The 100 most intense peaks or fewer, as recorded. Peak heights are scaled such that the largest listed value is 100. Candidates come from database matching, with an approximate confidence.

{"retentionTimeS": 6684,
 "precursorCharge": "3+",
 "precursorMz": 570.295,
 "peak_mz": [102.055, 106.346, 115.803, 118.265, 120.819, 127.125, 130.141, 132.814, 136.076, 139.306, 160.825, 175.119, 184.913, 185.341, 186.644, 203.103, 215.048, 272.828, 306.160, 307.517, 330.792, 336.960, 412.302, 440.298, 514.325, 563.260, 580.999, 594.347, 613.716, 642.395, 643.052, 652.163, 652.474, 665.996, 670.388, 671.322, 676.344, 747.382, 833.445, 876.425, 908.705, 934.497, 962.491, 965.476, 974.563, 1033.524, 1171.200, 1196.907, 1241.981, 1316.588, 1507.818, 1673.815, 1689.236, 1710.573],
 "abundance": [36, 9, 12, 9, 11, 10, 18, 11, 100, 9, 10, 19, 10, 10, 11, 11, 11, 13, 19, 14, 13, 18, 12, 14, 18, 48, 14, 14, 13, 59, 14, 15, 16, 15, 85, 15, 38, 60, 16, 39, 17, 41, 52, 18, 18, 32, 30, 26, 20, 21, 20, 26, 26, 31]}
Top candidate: RLGLTEYEAIQEMR
Assignment confidence: 0.99
PTMs: none
Monoisotopic mass: 1707.8614 Da
Cleavages seen: 8 of 13
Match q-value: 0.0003
Organism: Mytilus galloprovincialis
Precursor neutral mass: 1707.863 Da
Explained peaks: 102.055 (imm E); 127.125 (tag reporter); 130.141 (tag reporter); 136.076 (imm Y); 175.119 (y1); 306.160 (y2); 412.302 (a4); 440.298 (b4); 563.260 (y4); 642.395 (a6); 670.388 (b6); 676.344 (y5); 747.382 (y6); 833.445 (b7); 876.425 (y7); 934.497 (a8); 962.491 (b8); 1033.524 (b9)

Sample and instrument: The sample is from Mytilus galloprovincialis. Sample conditions: run type: fraction series; material: gills; mixed conditions: control, solvent control (acetone) and TDCPP 10 µg/L at 7 and 28 days; extract: high pH reversed-phase peptide fraction; fraction: fraction 1. Digestion enzyme: trypsin. Measured on LTQ Orbitrap Elite.